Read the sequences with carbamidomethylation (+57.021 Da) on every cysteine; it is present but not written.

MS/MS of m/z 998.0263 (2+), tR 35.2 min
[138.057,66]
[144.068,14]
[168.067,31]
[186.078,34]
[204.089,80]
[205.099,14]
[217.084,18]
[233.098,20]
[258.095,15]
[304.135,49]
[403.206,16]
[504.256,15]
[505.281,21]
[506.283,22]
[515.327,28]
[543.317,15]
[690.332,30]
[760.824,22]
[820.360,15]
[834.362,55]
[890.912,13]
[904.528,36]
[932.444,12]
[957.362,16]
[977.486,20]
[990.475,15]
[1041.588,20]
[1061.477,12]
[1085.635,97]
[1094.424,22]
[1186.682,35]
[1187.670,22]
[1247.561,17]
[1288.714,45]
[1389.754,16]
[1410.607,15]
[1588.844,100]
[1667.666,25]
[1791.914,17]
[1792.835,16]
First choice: none found

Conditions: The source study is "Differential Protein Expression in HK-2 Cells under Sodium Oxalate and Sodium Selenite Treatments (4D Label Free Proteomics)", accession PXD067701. In terms of species, the sample is from Homo sapiens. Conditions of this sample: strain: HK-2; material: cells. Cleavage enzyme: trypsin. The instrument in this experiment was Q Exactive; ions were fragmented by HCD.